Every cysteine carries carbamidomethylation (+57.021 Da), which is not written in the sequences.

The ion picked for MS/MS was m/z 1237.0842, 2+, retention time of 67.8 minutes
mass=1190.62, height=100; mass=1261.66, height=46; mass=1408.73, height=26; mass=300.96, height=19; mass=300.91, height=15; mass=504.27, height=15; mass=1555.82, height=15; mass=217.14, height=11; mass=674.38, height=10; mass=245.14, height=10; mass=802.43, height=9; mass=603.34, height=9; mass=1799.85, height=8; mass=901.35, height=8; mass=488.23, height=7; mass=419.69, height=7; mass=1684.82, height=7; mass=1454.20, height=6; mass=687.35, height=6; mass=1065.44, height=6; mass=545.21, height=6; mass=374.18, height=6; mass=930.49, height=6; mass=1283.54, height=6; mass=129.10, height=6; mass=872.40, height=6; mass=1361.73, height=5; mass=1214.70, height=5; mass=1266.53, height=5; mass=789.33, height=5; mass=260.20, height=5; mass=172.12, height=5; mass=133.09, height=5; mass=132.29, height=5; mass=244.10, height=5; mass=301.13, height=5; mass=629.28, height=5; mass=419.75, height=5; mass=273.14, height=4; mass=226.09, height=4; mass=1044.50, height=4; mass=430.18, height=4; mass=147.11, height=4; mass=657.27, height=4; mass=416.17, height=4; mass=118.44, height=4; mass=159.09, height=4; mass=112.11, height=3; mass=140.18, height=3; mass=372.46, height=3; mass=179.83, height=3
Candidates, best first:
1. MIENWDEFFAPYQQAVDELK, 90%
Formula: C114H161N25O35S
Calculated mass: 2472.1308 Da
Share of listed intensity explained: 74%
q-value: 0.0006
Neutral mass: 2472.154 Da
Stretches of unproven order: M1-I2, P11-Y12, D17-E18
Assigned peaks:
1190.62  y10
1261.66  y11
1408.73  y12
504.27  y4
1555.82  y13
217.14  a2
674.38  y6
245.14  b2
802.43  y7
603.34  y5
1799.85  y15
901.35  b7-17
488.23  b4
1684.82  y14
687.35  PYQQAV internal
1065.44  b8
374.18  b3
930.49  y8
1283.54  b10
129.10  y1-18
1266.53  b10-17
789.33  b6
260.20  y2
244.10  EN internal
301.13  NW internal
273.14  NW-28 internal
147.11  y1
657.27  b5-17
159.09  immonium W

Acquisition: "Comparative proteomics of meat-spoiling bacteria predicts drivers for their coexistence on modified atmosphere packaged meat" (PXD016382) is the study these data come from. The sample: material: bacterial cells; medium: meat simulation medium; time: exponential growth phase. Proteins were proteolysed with trypsin. Precursors were fragmented using HCD; instrument: Q Exactive HF-X.